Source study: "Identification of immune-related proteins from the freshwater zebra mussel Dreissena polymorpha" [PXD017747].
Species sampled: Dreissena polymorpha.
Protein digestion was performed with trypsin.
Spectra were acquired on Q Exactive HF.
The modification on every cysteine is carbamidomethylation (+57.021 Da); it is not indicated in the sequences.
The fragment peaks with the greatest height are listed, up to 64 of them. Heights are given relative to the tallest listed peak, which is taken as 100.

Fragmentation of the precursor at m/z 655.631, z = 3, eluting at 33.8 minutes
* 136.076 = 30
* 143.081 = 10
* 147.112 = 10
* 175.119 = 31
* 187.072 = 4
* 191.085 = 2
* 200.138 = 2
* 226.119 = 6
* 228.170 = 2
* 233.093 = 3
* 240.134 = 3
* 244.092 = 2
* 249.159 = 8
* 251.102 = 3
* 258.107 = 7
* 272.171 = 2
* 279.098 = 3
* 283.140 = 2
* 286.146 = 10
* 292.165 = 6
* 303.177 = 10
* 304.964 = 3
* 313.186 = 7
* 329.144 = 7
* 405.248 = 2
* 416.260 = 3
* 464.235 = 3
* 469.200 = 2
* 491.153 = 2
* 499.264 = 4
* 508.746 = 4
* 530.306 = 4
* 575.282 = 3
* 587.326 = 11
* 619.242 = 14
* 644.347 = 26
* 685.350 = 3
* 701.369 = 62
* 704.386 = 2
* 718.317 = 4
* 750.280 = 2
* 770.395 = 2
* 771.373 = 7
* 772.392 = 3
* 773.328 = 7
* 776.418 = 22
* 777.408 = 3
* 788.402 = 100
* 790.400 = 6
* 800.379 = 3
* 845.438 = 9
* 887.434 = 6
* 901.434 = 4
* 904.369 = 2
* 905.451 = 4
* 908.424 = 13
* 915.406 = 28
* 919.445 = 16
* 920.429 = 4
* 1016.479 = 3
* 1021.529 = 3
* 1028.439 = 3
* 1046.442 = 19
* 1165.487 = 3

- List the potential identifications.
  1. AAGEVKEDDMMSGGGNIQR: confident

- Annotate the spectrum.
  788.402: y8, 701.369: y7, 175.119: y1, 915.406: b9, 644.347: y6, 1046.442: b10, 919.445: y9, 587.326: y5, 143.081: b2, 303.177: y2, 329.144: b4, 258.107: int AGE, 771.373: y8-NH3, 187.072: int GE, 530.306: y4, 901.434: y9-H2O, 416.260: y3, 1028.439: b10-H2O, 685.350: b7, 800.379: b8, 228.170: int VK, 770.395: y8-H2O